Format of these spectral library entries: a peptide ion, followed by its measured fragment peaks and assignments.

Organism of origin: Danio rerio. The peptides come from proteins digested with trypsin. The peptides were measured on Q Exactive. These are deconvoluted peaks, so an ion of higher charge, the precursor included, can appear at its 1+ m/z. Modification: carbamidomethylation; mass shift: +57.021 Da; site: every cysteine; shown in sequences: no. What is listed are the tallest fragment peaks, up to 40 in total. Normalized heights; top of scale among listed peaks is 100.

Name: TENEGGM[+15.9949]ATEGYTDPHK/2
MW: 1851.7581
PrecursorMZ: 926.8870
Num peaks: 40
110.072 11 immonium H
129.102 8 y1-18
133.504 5
147.112 7 y1
166.062 6
203.103 17 a2
216.098 8 internal EN-28
226.082 6 internal EN-18
231.097 28 b2
235.119 32 internal PH
244.092 16 internal EN
253.128 5
266.161 3 y2-18
284.122 4
284.171 8 y2
345.139 11 b3
363.216 6
381.224 100 y3
457.155 6 b4-17
474.178 4 b4
597.298 6 y5
688.380 8
689.381 12
700.228 3
707.860 4
760.363 6 y6
784.733 3
812.345 5
817.381 26 y7
886.368 4
900.517 20
946.418 11 y8
1047.467 21 y9
1118.499 32 y10
1316.587 4
1322.569 3 y12
1379.559 9
1380.576 9
1788.763 13
1854.765 15
Estimated confidence: confident, 99%

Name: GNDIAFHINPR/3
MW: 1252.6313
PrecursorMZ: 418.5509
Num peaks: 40
110.072 20 immonium H
120.081 27 immonium F
123.117 23
127.050 15
129.102 4
143.094 56
147.113 4
155.045 7 b2-17
156.102 6
172.072 7 b2
175.119 6 y1
184.133 17
191.118 6
201.123 12
202.107 15
223.154 4
229.118 6
243.146 4
245.149 6
251.150 4
267.029 9
272.171 5 y2
280.129 4
284.056 27
337.152 6
355.164 15
386.213 9 y3
444.252 4
485.288 10
499.298 23 y4
508.251 4
567.360 32
636.357 62 y5
768.462 6
783.423 19 y6
811.504 14
851.537 100
854.463 24 y7
877.552 9
1051.643 28
Estimated confidence: confident, 99%

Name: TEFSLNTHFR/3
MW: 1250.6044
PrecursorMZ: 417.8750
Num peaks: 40
110.071 45 immonium H
120.081 100 immonium F
129.102 20
130.065 49
132.081 40
136.076 31
140.071 33
147.113 16
159.091 84
165.055 19
168.065 19
170.060 65
173.128 31 internal SL-28
175.119 17 y1
182.081 25
185.092 11
201.123 13 internal SL
203.102 83 a2
207.113 31 internal FS-28
231.097 20 b2
235.109 13 internal FS
269.107 10
273.134 11
322.187 10 y2
337.672 11 y5^2
356.140 10
382.187 22
401.183 11
412.484 20
437.728 19 y7^2
459.247 13 y3
497.182 9
502.678 10
535.285 10
560.293 18 y4
674.334 51 y5
787.419 31 y6
874.450 24 y7
1022.362 23
1066.393 22
Estimated confidence: confident, 99%